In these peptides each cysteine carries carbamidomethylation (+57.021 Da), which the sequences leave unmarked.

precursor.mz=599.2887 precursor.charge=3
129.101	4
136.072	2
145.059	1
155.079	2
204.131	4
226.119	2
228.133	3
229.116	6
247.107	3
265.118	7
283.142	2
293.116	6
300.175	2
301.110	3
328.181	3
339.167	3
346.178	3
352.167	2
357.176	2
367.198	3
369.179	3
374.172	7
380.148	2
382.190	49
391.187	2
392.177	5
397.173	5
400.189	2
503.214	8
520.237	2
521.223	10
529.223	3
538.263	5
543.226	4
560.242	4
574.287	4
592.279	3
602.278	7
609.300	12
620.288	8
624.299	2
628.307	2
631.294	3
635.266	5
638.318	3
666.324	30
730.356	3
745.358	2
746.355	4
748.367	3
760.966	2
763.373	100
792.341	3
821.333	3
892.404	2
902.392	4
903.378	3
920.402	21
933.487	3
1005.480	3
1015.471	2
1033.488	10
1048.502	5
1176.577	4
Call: EYVEVQDGLPGAGNYGK, 99%
PTMs: none
Elemental formula: C79H118N20O28
Error: +1.0 ppm
Bond coverage: 13 of 16
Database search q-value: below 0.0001
Order not shown by the fragments: E1-Y2, G13-N14, G16-K17
Marked peaks:
129.101	4 y_1-H2O
136.072	2 ?
145.059	1 ?
155.079	2 ?
204.131	4 y_2
226.119	2 int. PGA
228.133	3 int. VQ
229.116	6 ?
247.107	3 ?
265.118	7 a_2
283.142	2 int. PGAG
293.116	6 b_2
300.175	2 ?
301.110	3 ?
328.181	3 ?
339.167	3 int. EVQ-H2O
346.178	3 ?
352.167	2 ?
357.176	2 int. EVQ
367.198	3 y_3
369.179	3 ?
374.172	7 b_3-H2O
380.148	2 ?
382.190	49 y_8^2+
391.187	2 ?
392.177	5 b_3
397.173	5 ?
400.189	2 ?
503.214	8 b_4-H2O
520.237	2 ?
521.223	10 b_4
529.223	3 ?
538.263	5 y_5
543.226	4 ?
560.242	4 ?
574.287	4 ?
592.279	3 y_6-NH3
602.278	7 b_5-H2O
609.300	12 y_6
620.288	8 b_5
624.299	2 ?
628.307	2 ?
631.294	3 ?
635.266	5 ?
638.318	3 y_13^2+
666.324	30 y_7
730.356	3 ?
745.358	2 ?
746.355	4 y_8-NH3
748.367	3 ?
760.966	2 ?
763.373	100 y_8
792.341	3 ?
821.333	3 ?
892.404	2 a_8
902.392	4 b_8-H2O
903.378	3 b_8-NH3
920.402	21 b_8
933.487	3 y_10
1005.480	3 ?
1015.471	2 b_9-H2O
1033.488	10 b_9
1048.502	5 y_11
1176.577	4 y_12

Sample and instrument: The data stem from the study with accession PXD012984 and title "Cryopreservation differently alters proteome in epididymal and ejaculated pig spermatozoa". Species sampled: Sus scrofa domesticus. Experimental condition: material: spermatozoa. Proteolysis was carried out with trypsin. MS instrument: TripleTOF 5600.